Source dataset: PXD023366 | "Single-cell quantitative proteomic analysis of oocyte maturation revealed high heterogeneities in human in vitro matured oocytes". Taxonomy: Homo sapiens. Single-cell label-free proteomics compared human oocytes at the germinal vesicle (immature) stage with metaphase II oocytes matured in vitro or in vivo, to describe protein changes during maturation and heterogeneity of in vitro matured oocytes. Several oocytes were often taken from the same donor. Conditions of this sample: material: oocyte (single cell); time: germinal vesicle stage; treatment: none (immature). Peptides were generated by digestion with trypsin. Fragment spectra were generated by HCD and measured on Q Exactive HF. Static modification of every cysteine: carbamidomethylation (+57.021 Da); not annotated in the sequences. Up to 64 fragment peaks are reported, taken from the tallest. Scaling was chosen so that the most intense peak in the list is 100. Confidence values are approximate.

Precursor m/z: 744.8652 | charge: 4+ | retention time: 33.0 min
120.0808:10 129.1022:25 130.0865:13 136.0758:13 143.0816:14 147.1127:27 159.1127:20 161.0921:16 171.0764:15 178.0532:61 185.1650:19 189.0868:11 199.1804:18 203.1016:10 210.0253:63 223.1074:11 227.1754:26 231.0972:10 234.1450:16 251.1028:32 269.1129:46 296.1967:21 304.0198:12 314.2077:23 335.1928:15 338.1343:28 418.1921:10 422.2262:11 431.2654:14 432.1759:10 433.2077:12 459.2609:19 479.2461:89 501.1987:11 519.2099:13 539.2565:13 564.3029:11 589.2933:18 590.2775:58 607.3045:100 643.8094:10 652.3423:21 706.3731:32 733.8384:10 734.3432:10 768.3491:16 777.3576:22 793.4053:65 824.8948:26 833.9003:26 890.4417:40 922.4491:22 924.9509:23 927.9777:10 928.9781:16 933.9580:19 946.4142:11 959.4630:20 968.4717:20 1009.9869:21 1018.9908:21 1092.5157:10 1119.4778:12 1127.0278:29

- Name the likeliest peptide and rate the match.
  STQTAEDKEEPLHSIISSTESVQGSTSK 99%

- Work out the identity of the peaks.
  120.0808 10 unassigned
129.1022 25 y1-H2O
130.0865 13 y1-NH3
136.0758 13 unassigned
143.0816 14 unassigned
147.1127 27 y1
159.1127 20 unassigned
161.0921 16 a2
171.0764 15 b2-H2O
178.0532 61 unassigned
185.1650 19 unassigned
189.0868 11 b2
199.1804 18 int(II-CO)
203.1016 10 y4-NH3(2+)
210.0253 63 unassigned
223.1074 11 unassigned
227.1754 26 int(II)
231.0972 10 int(TE)
234.1450 16 y2
251.1028 32 unassigned
269.1129 46 unassigned
296.1967 21 int(SII-H2O)
304.0198 12 unassigned
314.2077 23 int(SII)
335.1928 15 y3
338.1343 28 unassigned
418.1921 10 b4
422.2262 11 y4
431.2654 14 unassigned
432.1759 10 unassigned
433.2077 12 unassigned
459.2609 19 unassigned
479.2461 89 y5
501.1987 11 unassigned
519.2099 13 unassigned
539.2565 13 unassigned
564.3029 11 unassigned
589.2933 18 y6-H2O
590.2775 58 y6-NH3
607.3045 100 y6
643.8094 10 unassigned
652.3423 21 unassigned
706.3731 32 y7
733.8384 10 b13(2+)
734.3432 10 b13(2+) isotope
768.3491 16 b14-H2O(2+)
777.3576 22 b14(2+)
793.4053 65 y8
824.8948 26 b15-H2O(2+)
833.9003 26 b15(2+)
890.4417 40 b16(2+)
922.4491 22 y9
924.9509 23 b17-H2O(2+)
927.9777 10 unassigned
928.9781 16 unassigned
933.9580 19 b17(2+)
946.4142 11 unassigned
959.4630 20 unassigned
968.4717 20 b18-H2O(2+)
1009.9869 21 unassigned
1018.9908 21 b19-H2O(2+)
1092.5157 10 b20(2+)
1119.4778 12 b10
1127.0278 29 b21-H2O(2+)